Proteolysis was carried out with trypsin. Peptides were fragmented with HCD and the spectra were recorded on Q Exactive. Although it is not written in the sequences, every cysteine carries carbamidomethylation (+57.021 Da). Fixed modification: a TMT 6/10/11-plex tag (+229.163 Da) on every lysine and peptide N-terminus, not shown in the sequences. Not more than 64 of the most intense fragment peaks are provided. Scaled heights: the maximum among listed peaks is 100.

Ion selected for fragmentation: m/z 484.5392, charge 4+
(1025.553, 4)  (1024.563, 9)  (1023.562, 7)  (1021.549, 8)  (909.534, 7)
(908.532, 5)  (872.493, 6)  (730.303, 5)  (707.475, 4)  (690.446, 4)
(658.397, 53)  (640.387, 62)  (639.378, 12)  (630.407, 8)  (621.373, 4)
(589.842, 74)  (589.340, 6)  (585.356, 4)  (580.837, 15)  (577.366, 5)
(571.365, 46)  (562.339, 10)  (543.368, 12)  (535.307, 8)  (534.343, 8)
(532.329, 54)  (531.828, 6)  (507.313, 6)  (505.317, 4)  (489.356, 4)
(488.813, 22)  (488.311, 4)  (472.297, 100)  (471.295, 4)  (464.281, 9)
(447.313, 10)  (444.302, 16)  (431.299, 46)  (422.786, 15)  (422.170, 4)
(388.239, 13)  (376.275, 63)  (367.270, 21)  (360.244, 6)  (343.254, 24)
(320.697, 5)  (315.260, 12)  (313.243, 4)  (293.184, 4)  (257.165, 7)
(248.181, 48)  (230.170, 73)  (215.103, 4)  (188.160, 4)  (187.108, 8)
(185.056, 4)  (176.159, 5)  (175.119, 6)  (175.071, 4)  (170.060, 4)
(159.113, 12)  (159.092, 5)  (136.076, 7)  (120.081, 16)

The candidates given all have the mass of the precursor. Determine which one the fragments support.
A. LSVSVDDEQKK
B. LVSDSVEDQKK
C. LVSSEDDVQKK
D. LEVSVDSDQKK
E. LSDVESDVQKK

D, which is LEVSVDSDQKK. How many b and y ions does each candidate match? 4 for A, 5 for B, 4 for C, 12 for D and 6 for E.

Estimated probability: 99%
Fragment annotation: 472.297 (b2) | 589.842 (y6^2+) | 230.170 (cleaved tag) | 376.275 (y1) | 640.387 (b4-18) | 532.329 (y5^2+) | 658.397 (b4) | 571.365 (b3) | 431.299 (y3^2+) | 343.254 (b1) | 488.813 (y4^2+) | 367.270 (y2^2+) | 444.302 (a2) | 580.837 (y6-18^2+) | 422.786 (y3-17^2+) | 543.368 (a3) | 315.260 (a1) | 639.378 (y7^2+) | 159.113 (int. VS-28) | 187.108 (int. VS) | 872.493 (b6) | 215.103 (int. VD)